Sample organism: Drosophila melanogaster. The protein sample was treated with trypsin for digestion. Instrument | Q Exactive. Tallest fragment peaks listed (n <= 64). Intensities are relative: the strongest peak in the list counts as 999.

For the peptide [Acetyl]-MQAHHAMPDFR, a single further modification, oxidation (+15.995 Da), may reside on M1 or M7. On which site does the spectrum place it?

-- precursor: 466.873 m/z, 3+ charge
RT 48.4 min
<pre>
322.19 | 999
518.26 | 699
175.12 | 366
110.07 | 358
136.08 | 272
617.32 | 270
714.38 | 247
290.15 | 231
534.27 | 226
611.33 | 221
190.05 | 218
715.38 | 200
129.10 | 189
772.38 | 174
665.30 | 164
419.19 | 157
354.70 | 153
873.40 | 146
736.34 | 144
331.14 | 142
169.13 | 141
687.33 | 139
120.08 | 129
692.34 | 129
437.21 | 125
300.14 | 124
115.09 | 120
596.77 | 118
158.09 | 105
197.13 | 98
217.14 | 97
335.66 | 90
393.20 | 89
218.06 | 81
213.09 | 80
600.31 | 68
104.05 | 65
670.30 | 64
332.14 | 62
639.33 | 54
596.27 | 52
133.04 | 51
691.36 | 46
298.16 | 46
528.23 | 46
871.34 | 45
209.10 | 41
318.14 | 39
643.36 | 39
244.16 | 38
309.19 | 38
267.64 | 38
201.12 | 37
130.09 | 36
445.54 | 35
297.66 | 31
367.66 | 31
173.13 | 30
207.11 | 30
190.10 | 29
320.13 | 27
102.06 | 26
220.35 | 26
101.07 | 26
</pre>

Ion evidence (b_1 at 190.05, y_5 at 665.30 and y_7 at 873.40) fits M1, not M7. The site turns out to be M1: [Acetyl]-M[Oxidation]QAHHAMPDFR.

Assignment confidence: 99%
Fragment annotation:
  322.19 y_2
  175.12 y_1
  110.07 imm H
  534.27 y_4
  190.05 b_1
  665.30 y_5
  873.40 y_7
  736.34 y_6
  120.08 imm F
  300.14 internal AMP
  596.77 y_10-NH3++
  158.09 y_1-NH3
  104.05 imm M
  670.30 b_6-CH4SO
  332.14 b_5++
  596.27 y_10-H2O++
  267.64 y_4++
  445.54 prec-CH4SO+++
  367.66 b_6++
  101.07 imm Q
Looks chimeric with: C[Carbamidomethyl]GIKPMPVVEDR, charge 3, m/z 467.57; its peaks: b_2 218.06, y_2 290.15, b_3 331.14, y_3 419.19, y_4 518.26, y_5 617.32, b_6 687.33